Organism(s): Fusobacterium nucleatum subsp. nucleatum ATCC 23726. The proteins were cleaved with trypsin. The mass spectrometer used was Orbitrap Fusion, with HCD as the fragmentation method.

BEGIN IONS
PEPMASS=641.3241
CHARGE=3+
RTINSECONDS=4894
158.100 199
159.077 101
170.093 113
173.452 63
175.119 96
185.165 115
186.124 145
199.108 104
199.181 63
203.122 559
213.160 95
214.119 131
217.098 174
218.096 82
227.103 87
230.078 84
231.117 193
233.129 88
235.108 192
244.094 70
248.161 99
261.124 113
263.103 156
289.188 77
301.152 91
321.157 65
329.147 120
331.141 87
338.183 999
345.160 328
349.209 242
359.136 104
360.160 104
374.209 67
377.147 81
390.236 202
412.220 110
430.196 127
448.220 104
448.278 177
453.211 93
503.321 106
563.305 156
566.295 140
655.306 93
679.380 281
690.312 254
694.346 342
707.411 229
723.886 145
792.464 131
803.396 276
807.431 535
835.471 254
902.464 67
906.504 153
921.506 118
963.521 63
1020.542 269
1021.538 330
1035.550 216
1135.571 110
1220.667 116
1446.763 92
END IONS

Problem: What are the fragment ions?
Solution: 175.12 [y1], 338.18 [y2], 453.21 [y3], 566.30 [y4], 679.38 [y5], 792.46 [y6], 921.51 [y7], 1035.55 [y8], 1220.67 [y10], 1446.76 [y12], 723.89 [y12^2+], 231.12 [b2], 345.16 [b3], 321.16 [y2-NH3], 203.12 [a2], 412.22 [int(PEGK)], 655.31 [int(PEGKNE)]

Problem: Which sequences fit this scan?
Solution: MVNMPEGKNEILLDYR, probability 99%
Another precursor seems to contribute: FNGGVIMDVTTK [z=2] - 248.16 [y2], 349.21 [y3], 448.28 [y4], 563.31 [y5], 694.35 [y6], 807.43 [y7], 906.50 [y8], 963.52 [y9], 1020.54 [y10]